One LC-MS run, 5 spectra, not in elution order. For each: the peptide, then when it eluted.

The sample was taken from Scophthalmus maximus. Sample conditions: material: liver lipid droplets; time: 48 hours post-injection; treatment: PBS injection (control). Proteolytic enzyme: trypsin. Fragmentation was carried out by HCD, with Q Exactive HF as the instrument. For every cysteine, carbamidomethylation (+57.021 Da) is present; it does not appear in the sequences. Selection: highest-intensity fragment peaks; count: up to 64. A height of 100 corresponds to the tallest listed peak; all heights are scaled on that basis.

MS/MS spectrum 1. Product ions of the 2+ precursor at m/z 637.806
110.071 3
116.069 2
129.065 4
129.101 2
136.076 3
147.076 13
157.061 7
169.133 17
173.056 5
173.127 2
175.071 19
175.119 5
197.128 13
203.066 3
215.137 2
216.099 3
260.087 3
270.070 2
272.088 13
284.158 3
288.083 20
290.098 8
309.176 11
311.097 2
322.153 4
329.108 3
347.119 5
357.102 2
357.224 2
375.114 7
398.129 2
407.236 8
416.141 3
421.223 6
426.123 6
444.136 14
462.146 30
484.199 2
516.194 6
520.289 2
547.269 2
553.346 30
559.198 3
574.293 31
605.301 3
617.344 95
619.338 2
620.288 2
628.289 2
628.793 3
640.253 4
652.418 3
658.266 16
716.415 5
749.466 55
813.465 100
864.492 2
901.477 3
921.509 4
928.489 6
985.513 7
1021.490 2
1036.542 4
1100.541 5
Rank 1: SSDGDPVPVVM(ox)R
ID confidence: 99%
Other candidates: n/a
Peak assignments: a2 (147.076); b2-H2O (157.061); internal-PV-CO (169.133); internal-DG (173.056); b2 (175.071); y1 (175.119); internal-PV (197.128); internal-SD (203.066); internal-SDG (260.087); b3-H2O (272.088); internal-DGD (288.083); b3 (290.098); y2 (322.153); b4-H2O (329.108); b4 (347.119); y3-CH4SO (357.224); internal-SDGD (375.114); y7^2+ (407.236); y3 (421.223); b5-H2O (444.136); b5 (462.146); y4 (520.289); y5-CH4SO (553.346); b6 (559.198); y5 (617.344); b7-H2O (640.253); y6-CH4SO (652.418); b7 (658.266); y6 (716.415); y7-CH4SO (749.466); y7 (813.465); y8-CH4SO (864.492); y9-CH4SO (921.509); y8 (928.489); y9 (985.513); y10-CH4SO (1036.542); y10 (1100.541)
RT (min): 18.2

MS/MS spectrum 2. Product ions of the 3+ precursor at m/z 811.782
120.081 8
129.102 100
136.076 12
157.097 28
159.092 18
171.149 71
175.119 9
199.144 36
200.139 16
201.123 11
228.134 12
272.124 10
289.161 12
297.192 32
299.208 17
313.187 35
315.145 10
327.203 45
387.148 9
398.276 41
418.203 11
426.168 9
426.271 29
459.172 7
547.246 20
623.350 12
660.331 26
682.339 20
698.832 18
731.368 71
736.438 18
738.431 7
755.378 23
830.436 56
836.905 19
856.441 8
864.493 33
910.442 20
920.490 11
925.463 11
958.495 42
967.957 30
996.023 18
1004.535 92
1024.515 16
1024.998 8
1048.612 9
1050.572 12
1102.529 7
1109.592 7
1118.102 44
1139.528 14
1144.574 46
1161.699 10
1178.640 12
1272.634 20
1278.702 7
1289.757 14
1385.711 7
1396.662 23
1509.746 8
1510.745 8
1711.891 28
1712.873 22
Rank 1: VVGGIPAKPTQIQWQVALEENR
ID confidence: 99%
Other candidates: n/a
Peak assignments: W immonium (159.092); a2 (171.149); y1 (175.119); b2 (199.144); internal-AK (200.139); internal-QV (228.134); y2 (289.161); internal-PAK (297.192); b4 (313.187); internal-QW (315.145); internal-KPT (327.203); a5 (398.276); y3 (418.203); b5 (426.271); y4 (547.246); internal-PAKPTQ (623.350); y5 (660.331); y6 (731.368); y7 (830.436); y14^2+ (856.441); y15^2+ (920.490); y8 (958.495); y17-NH3^2+ (996.023); y17^2+ (1004.535); b11 (1048.612); y20-NH3^2+ (1109.592); y20^2+ (1118.102); y9 (1144.574); b12 (1161.699); y10 (1272.634); b13 (1289.757); y11 (1385.711); y14 (1711.891)
Another precursor seems to contribute: GVDDLDFYIGDEAVDKPSYSTK [z=3] - b2 (157.097); b3 (272.124); b4 (387.148); y6 (682.339); y8 (925.463); y13 (1396.662); y14 (1509.746)
RT (min): 51.5

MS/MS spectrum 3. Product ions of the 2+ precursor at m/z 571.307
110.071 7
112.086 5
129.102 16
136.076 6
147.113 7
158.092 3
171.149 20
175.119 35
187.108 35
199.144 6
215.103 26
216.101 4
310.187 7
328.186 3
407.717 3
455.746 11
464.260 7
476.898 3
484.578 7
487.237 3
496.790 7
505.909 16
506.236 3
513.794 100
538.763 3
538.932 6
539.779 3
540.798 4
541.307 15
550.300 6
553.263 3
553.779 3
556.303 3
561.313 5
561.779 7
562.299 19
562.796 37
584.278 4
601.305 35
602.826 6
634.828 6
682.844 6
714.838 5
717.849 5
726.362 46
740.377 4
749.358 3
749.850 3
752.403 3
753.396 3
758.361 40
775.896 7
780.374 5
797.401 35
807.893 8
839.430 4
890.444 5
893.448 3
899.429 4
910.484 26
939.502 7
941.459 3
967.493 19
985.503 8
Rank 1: DVLGRPNSQR
ID confidence: 99%
Other candidates: n/a
Peak assignments: R-NH3 immonium (112.086); y1-NH3 (158.092); y1 (175.119); a2 (187.108); b2 (215.103); b3 (328.186); y7^2+ (407.717); y8-NH3^2+ (455.746); y8^2+ (464.260); y9^2+ (513.794); b5 (541.307); precursor-H2O^2+ (562.299); precursor-NH3^2+ (562.796); y5-NH3 (584.278); y5 (601.305); y6-NH3 (740.377); b7 (752.403); y7-NH3 (797.401); b8 (839.430); y8-NH3 (910.484); a9 (939.502); b9 (967.493)
RT (min): 6.2

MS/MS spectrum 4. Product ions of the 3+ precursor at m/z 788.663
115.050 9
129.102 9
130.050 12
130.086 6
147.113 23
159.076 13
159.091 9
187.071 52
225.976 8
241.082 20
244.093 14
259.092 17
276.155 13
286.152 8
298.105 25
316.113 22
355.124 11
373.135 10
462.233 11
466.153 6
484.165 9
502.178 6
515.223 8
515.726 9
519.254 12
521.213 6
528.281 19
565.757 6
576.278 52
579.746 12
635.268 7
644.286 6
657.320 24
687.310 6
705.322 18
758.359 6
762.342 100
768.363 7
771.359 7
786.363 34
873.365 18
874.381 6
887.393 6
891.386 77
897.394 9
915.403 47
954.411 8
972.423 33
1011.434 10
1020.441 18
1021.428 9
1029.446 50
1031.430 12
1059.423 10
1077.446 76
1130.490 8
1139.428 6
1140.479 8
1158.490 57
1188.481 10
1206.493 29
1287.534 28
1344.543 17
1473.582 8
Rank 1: ERLEEEEGGEEGEEGEGGWEK
ID confidence: 99%
Other candidates: n/a
Peak assignments: internal-GG (115.050); y1-H2O (129.102); y1-NH3 (130.086); y1 (147.113); internal-EG-CO (159.076); W immonium (159.091); internal-EG (187.071); internal-EE-H2O (241.082); internal-EGG (244.093); internal-EE (259.092); y2 (276.155); b2 (286.152); internal-EEG-H2O (298.105); internal-EEG (316.113); internal-EEGG (373.135); y3 (462.233); b9^2+ (515.223); b9^2+ M+1 (515.726); y4 (519.254); b4 (528.281); y5 (576.278); b10^2+ (579.746); b11-H2O^2+ (635.268); b5 (657.320); y6-H2O (687.310); y6 (705.322); y7 (762.342); b6-H2O (768.363); b6 (786.363); y8-H2O (873.365); y8 (891.386); b7-H2O (897.394); b7 (915.403); b8-H2O (954.411); b8 (972.423); b9-H2O (1011.434); y9 (1020.441); b9 (1029.446); y10-H2O (1059.423); y10 (1077.446); a10 (1130.490); b10-H2O (1140.479); b10 (1158.490); y11-H2O (1188.481); y11 (1206.493); b11 (1287.534); b12 (1344.543); b13 (1473.582)
RT (min): 12.6

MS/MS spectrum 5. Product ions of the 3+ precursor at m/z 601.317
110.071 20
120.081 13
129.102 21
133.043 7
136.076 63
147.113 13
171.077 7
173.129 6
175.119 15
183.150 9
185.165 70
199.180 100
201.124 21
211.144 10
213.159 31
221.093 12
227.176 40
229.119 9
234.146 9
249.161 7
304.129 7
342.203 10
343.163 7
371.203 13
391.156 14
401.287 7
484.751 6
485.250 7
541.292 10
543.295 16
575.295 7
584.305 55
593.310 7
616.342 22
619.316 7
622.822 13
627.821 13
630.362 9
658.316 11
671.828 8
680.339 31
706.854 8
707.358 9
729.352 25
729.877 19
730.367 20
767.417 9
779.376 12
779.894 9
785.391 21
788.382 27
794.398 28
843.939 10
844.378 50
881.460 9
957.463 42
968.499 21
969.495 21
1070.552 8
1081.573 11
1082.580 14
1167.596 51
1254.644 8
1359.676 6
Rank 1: LLYGTSPLLDADTAHSK
ID confidence: 99%
Other candidates: n/a
Peak assignments: H immonium (110.071); y1-H2O (129.102); Y immonium (136.076); y1 (147.113); internal-PL-CO (183.150); a2 (199.180); internal-LD-CO (201.124); internal-PL (211.144); internal-YG (221.093); b2 (227.176); internal-LD (229.119); y2 (234.146); internal-LLD (342.203); internal-GTSP (343.163); y3 (371.203); y5 (543.295); y11-H2O^2+ (575.295); y11^2+ (584.305); y12-NH3^2+ (619.316); y12^2+ (627.821); y6 (658.316); y14^2+ (706.854); y14^2+ M+1 (707.358); y7 (729.352); y15-H2O^2+ (779.376); y15^2+ (788.382); y8 (844.378); y9 (957.463); y10 (1070.552); y11 (1167.596); y12 (1254.644)
RT (min): 39.9